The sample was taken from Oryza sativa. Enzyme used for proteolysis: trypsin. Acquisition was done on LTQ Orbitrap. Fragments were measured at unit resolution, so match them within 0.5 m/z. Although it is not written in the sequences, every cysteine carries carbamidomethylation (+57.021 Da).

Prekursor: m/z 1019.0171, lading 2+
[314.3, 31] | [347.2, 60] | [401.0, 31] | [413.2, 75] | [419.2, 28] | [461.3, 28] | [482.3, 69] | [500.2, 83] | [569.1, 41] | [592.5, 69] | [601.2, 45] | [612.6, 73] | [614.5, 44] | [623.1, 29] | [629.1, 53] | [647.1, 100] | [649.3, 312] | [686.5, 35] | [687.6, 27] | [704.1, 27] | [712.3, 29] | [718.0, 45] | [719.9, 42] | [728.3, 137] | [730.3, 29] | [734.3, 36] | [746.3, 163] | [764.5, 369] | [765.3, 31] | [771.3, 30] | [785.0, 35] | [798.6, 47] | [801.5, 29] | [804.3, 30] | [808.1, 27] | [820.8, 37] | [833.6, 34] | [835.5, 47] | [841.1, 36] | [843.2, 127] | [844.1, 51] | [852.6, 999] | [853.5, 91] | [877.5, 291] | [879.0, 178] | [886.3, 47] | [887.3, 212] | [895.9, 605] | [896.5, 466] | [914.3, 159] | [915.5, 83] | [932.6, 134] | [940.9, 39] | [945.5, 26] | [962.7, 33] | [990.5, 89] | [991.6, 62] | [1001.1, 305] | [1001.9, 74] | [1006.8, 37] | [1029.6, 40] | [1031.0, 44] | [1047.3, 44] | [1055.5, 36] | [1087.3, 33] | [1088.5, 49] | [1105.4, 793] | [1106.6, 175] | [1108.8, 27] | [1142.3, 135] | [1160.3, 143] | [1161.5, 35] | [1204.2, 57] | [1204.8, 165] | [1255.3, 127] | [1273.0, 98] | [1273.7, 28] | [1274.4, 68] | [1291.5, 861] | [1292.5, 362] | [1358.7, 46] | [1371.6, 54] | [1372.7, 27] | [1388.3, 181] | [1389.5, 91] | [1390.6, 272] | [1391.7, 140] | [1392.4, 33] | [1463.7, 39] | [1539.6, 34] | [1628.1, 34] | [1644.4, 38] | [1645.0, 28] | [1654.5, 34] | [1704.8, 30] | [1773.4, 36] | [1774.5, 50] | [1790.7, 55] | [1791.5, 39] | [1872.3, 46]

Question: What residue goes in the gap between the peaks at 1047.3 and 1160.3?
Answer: Gap: 113.0 | Match: leucine or isoleucine (L/I) | Residue mass: 113.1

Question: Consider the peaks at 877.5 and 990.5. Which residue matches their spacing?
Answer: The gap equals 113.0 and corresponds to leucine or isoleucine (L/I), which has a residue mass of 113.1.

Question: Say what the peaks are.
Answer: y3 +TVK (347.2); y7 (649.3); y8 +D (764.5); y9 +L (877.5); y10 +L (990.5); y11 +D (1105.4); y12 +V (1204.8); y13 +S (1291.5); y14 +V (1390.6); y17^2 +PSE (852.6); y18^2 +S (895.9); y19^2 +V (945.5); b6 (647.1); b7 +V (746.3); b9 +SV (932.6); b10 +D (1047.3); b11 +L (1160.3); y11-NH3 (1088.5); b4-H2O (413.2); b5-H2O (500.2); b7-H2O (728.3); b9-H2O (914.3); y8 isotope (765.3); y10 isotope (991.6); b11 isotope (1161.5); y13 isotope (1292.5); y14 isotope (1391.7)

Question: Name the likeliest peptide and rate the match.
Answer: FVSPSEVSVDLLDGGSTTVK
ID confidence: 0.99
Other possibilities: none in contention

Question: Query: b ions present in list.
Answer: b6, b7, b9, b10 and b11.

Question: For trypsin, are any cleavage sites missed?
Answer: There are none.

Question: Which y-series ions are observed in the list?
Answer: y3, y7, y8, y9, y10, y11, y12, y13, y14, y17, y18 and y19.

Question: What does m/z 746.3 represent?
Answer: mz=746.3; ion=b7; description=the first 7 residues (FVSPSEV), charge 1+